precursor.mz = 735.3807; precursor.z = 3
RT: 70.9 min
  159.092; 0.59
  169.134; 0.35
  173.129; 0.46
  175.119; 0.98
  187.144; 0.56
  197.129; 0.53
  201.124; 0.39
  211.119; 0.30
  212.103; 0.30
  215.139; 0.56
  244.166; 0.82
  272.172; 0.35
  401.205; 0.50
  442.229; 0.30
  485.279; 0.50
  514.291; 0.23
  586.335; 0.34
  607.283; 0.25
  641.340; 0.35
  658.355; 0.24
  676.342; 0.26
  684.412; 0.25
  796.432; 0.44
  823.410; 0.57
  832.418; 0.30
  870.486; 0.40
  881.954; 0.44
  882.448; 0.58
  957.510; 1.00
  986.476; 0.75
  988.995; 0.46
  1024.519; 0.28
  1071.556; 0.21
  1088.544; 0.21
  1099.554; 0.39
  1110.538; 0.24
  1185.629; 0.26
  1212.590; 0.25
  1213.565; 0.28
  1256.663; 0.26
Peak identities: y1 175.119, b2-NH3 211.119, y5-NH3 641.340, y5 658.355, b6 676.342, b7 823.410, y14++ 881.954, y14++ M+1 882.448, b8 986.476, y16++ 988.995, y9-NH3 1088.544, b9 1099.554
Possible peptides:
  ARVDSFFYILGYNPETRR (90%)
PTMs: none
Intensity explained: 33%
Cleavages seen: 8 of 17
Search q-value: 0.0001
Measured neutral mass: 2203.120 Da

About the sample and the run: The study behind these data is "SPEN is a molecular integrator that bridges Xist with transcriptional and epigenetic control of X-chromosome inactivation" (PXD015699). The biological source of the sample is Mus musculus. Experimental condition: material: nuclear extract; extract: GFP-trap immunoprecipitate. Protease for the digest: trypsin. Acquisition: HCD on Q Exactive HF-X.